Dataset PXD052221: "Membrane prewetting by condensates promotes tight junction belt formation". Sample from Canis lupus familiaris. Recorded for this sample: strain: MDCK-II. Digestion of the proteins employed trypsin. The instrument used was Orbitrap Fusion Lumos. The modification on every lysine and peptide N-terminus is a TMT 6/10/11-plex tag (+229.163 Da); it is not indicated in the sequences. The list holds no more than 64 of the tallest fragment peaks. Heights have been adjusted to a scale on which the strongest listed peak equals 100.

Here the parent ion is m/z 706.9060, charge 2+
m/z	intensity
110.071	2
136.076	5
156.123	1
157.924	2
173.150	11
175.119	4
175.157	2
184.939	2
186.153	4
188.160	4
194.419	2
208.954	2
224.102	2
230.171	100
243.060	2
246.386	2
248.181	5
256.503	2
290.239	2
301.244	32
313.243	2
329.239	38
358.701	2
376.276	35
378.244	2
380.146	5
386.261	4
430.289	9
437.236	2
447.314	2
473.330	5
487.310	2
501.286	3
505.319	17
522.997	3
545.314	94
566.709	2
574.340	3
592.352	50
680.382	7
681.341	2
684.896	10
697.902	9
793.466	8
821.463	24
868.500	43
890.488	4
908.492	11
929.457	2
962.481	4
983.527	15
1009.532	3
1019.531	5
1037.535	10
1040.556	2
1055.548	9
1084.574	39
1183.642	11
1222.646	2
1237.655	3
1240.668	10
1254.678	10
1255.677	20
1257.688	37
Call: VTDYISEK (0.99)
Monoisotopic mass: 1411.7964 Da
Matched intensity: 73%
Cleavages seen: 6 of 7
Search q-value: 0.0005
Peak labels: 136.076 imm. Y, 230.171 intact tag, 301.244 a_1, 329.239 b_1, 376.276 y_1, 380.146 internal TDY, 430.289 b_2, 487.310 y_2-H2O, 505.319 y_2, 545.314 b_3, 574.340 y_3-H2O, 592.352 y_3, 697.902 prec-H2O++, 793.466 a_5, 821.463 b_5, 868.500 y_5, 890.488 b_6-H2O, 908.492 b_6, 983.527 y_6, 1019.531 b_7-H2O, 1037.535 b_7, 1084.574 y_7